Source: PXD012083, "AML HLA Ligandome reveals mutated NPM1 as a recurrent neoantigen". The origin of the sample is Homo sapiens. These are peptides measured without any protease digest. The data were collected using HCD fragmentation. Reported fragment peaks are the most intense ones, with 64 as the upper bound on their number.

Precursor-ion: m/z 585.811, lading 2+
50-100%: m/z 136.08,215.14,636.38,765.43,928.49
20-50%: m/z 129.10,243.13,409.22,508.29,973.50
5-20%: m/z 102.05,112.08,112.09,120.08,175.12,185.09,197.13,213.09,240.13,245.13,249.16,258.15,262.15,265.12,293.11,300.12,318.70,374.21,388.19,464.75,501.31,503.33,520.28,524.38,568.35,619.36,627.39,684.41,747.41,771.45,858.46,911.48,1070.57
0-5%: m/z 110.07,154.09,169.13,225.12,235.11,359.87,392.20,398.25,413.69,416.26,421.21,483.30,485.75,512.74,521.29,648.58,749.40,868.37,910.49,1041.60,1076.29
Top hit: ELYEKVFSR
Estimated confidence: 0.99
Competing matches: none found
Modified residues: none; Chemical formula: C54H83N13O16; Explained intensity: 73%; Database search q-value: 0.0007; Species: Homo sapiens
Annotated peaks: 175.12: y1+, 262.15: y2+, 409.22: y3+, 508.29: y4+, 636.38: y5+, 318.70: y5++, 765.43: y6+, 928.49: y7+, 464.75: y7++, 521.29: y8++, 243.13: b2+, 245.13: y2-NH3+, 392.20: y3-NH3+, 619.36: y5-NH3+, 747.41: y6-H2O+, 374.21: y6-H2O++, 910.49: y7-H2O+, 225.12: b2-H2O+, 388.19: b3-H2O+, 102.05: a1+, 215.14: a2+, 235.11: int. FS, 240.13: int. EK-H2O, 258.15: int. EK, 265.12: int. YE-CO, 293.11: int. YE, 421.21: int. YEK, 520.28: int. YEKV, 112.09: imm R-NH3, 120.08: imm F, 136.08: imm Y